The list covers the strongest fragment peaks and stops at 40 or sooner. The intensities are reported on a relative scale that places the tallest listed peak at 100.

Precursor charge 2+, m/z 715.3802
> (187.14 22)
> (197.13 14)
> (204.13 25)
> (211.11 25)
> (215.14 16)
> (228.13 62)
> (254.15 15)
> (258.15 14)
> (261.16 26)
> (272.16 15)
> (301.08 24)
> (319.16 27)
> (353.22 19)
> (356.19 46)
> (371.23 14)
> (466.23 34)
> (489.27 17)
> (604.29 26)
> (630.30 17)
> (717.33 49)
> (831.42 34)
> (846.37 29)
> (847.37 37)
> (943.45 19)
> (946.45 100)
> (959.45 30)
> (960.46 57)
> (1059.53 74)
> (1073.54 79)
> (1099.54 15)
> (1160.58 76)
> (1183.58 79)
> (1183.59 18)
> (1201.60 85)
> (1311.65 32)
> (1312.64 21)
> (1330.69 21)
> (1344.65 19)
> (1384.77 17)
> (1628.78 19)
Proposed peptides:
1. VGLTLDNIDDINK (confidence 99%)
Modifications: none
Chemical formula: C61H104N16O23
Theoretical neutral mass: 1428.7460 Da
Precursor error: -0.1 ppm
Species: Saccharomyces cerevisiae
Neutral mass: 1428.746 Da
Identified fragments: y2 261.16, y4 489.27, y5 604.29, y7 831.42, y8 946.45, y9 1059.53, y10 1160.58, y12 1330.69, b4 371.23, b4-H2O 353.22, int(GLT-H2O) 254.15, int(GLT) 272.16

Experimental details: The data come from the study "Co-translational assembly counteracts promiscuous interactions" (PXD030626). The sample was obtained from Saccharomyces cerevisiae. Experimental condition: material: affinity pull-down eluate. Digestion enzyme: trypsin. Note that the instrument was Orbitrap Fusion Lumos. Multiply charged fragments may be listed at their singly charged m/z, since the data were charge-deconvoluted.